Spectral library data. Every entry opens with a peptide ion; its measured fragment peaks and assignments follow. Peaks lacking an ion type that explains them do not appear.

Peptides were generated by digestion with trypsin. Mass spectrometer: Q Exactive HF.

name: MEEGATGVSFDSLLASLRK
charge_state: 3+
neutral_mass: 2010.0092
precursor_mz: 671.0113
mz: [104.053, 120.080, 129.102, 130.086, 147.113, 233.094, 261.090, 503.328, 574.370, 618.851, 687.447, 696.887, 747.418, 800.543, 887.561, 1002.582, 1236.681, 1392.762]
intensity: [59, 100, 44, 19, 33, 89, 64, 37, 49, 24, 39, 20, 28, 17, 45, 19, 78, 23]
ion: ["immonium M", "immonium F", "y1-H2O", "y1-NH3", "y1", "a2", "b2", "y4", "y5", "y11++", "y6", "y13++", "y14++", "y7", "y8", "y9", "y11", "y13"]
How sure: confident

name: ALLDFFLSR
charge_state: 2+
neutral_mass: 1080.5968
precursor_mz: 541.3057
mz: [120.080, 157.133, 158.092, 175.118, 183.112, 185.128, 199.180, 201.122, 227.173, 229.117, 235.108, 245.123, 261.160, 262.149, 263.101, 267.148, 295.142, 342.201, 358.207, 375.233, 376.184, 410.169, 505.274, 522.302, 651.362, 652.346, 669.369, 766.387, 784.395, 879.464, 897.478]
intensity: [18, 100, 4, 16, 3, 50, 8, 7, 2, 8, 2, 6, 2, 9, 5, 3, 3, 4, 6, 16, 5, 7, 4, 29, 2, 3, 81, 3, 83, 5, 75]
ion: ["immonium F", "a2", "y1-NH3", "y1", "internal LS-H2O", "b2", "internal LL-CO", "internal LS", "internal LL", "internal LD", "internal DF-CO", "y2-NH3", "internal FL", "y2", "internal DF", "internal FF-CO", "internal FF", "internal LLD", "y3-NH3", "y3", "internal LDF", "internal DFF", "y4-NH3", "y4", "y5-H2O", "y5-NH3", "y5", "y6-H2O", "y6", "y7-H2O", "y7"]
How sure: confident

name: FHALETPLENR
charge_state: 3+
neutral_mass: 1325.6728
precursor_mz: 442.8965
mz: [102.055, 110.071, 120.080, 157.133, 158.092, 175.118, 183.148, 185.127, 209.102, 211.143, 272.133, 285.133, 289.157, 314.673, 356.170, 400.191, 418.202, 441.261, 469.256, 531.284, 598.297, 628.338, 681.332]
intensity: [22, 53, 44, 44, 17, 68, 30, 17, 14, 13, 17, 66, 52, 57, 79, 13, 99, 16, 26, 100, 28, 96, 24]
ion: ["immonium E", "immonium H", "immonium F", "internal AL-CO", "y1-NH3", "y1", "internal PL-CO", "internal AL", "internal HA", "internal PL", "y2-NH3", "b2", "y2", "y5++", "b3", "y3-H2O", "y3", "a4", "b4", "y4", "b5", "y5", "b6-H2O"]
How sure: confident

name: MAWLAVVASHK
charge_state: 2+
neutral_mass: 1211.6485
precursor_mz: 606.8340
mz: [104.053, 110.071, 129.101, 130.085, 143.117, 147.112, 159.091, 171.112, 175.089, 203.084, 225.097, 258.122, 266.160, 270.179, 272.174, 284.169, 300.169, 371.204, 389.163, 442.237, 502.244, 541.305, 640.372, 693.408, 711.411, 824.496, 1010.574, 1081.605]
intensity: [13, 22, 14, 5, 7, 10, 100, 4, 20, 13, 8, 8, 6, 5, 19, 15, 11, 21, 33, 19, 6, 22, 23, 4, 56, 33, 10, 4]
ion: ["immonium M", "immonium H", "y1-H2O", "y1-NH3", "internal AV-CO", "y1", "immonium W", "internal AV", "a2", "b2", "internal SH", "internal AW", "y2-H2O", "internal AVV", "internal WL-CO", "y2", "internal WL", "y3", "b3", "y4", "b4", "y5", "y6", "y7-H2O", "y7", "y8", "y9", "y10"]
How sure: confident